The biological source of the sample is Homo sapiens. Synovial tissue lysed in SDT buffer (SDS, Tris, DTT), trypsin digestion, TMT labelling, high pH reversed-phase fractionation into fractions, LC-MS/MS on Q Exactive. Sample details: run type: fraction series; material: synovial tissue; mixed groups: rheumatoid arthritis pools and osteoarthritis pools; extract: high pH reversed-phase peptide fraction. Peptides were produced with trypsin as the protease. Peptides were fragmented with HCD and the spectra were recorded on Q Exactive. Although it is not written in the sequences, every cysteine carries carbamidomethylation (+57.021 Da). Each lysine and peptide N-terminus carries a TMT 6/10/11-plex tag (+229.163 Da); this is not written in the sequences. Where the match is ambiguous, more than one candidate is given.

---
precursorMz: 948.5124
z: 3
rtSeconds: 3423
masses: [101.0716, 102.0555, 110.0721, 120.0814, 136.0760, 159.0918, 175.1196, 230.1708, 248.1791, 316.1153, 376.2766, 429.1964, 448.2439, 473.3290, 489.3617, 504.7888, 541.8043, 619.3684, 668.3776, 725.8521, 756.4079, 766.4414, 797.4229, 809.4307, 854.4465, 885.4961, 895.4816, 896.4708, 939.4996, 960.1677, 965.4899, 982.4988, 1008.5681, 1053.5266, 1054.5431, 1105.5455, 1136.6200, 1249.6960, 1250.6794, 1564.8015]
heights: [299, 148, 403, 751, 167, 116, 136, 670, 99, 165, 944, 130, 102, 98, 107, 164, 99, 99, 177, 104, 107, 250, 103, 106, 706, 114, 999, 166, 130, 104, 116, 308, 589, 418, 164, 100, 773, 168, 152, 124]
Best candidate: FFLEEIQLGEELLAQGEYEK
Assignment confidence: 0.99
Next best: n/a
Chemical formula: C126[13C]8H205N25[15N]2O40
Theoretical neutral mass: 2842.5046 Da
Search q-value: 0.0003
Organism: Homo sapiens
Labelled peaks: {"101.07": "imm Q", "102.06": "imm E", "120.08": "imm F", "136.08": "imm Y", "230.17": "intact tag", "316.12": "int. GEE", "376.28": "y(1)", "429.20": "int. LGEE", "619.37": "b(3)-H2O", "668.38": "y(3)", "766.44": "b(4)", "797.42": "y(4)", "854.45": "y(5)", "895.48": "b(5)", "965.49": "y(6)-NH3", "982.50": "y(6)", "1008.57": "b(6)", "1053.53": "y(7)", "1136.62": "b(7)", "1249.70": "b(8)", "1564.80": "b(11)"}